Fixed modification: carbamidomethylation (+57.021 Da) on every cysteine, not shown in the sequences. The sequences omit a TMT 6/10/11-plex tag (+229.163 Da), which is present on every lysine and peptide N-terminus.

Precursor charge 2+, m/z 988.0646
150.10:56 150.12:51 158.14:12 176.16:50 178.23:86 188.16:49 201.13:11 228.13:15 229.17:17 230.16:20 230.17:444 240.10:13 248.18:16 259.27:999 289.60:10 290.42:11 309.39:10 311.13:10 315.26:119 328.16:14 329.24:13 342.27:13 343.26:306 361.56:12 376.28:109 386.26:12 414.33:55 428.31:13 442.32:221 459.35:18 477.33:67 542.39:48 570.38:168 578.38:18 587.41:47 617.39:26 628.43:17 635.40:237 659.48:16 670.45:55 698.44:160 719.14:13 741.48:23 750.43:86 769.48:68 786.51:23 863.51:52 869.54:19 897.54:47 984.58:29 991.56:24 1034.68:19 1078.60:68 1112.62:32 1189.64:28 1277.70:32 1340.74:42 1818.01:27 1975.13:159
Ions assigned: 376.28 is y1, 477.33 is y2, 578.38 is y3, 635.40 is y4, 750.43 is y5, 863.51 is y6, 991.56 is y7, 1078.60 is y8, 1277.70 is y10, 343.26 is b1, 442.32 is b2, 570.38 is b3, 698.44 is b4, 769.48 is b5, 897.54 is b6, 984.58 is b7, 1112.62 is b8, 1340.74 is b10, 617.39 is y4-H2O, 1189.64 is y9-NH3, 315.26 is a1, 414.33 is a2, 542.39 is a3, 670.45 is a4, 741.48 is a5, 869.54 is a6, 1975.13 is p, 228.13 is int. VQ, 328.16 is int. QQA, 230.17 is whole tag
Best match: LVQQAQSQLN(deam)GTTK
Certainty: 0.99
Formula: C79[13C]8H149N21[15N]2O28
Calculated mass: 1974.1151 Da
Error: -0.3 ppm
Bonds covered: 13 of 13
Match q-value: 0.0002
Species: Bacillus subtilis
Precursor neutral mass: 1974.115 Da

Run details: This sample is of Bacillus subtilis PY79 origin. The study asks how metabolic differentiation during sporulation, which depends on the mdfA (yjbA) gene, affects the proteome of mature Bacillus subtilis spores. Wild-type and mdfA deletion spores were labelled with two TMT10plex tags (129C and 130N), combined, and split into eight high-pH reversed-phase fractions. Sample conditions: strain: PY79; material: mature spores; extract: high pH reversed-phase peptide fraction; fraction: 5. The digestion used trypsin. Recorded on Orbitrap Fusion.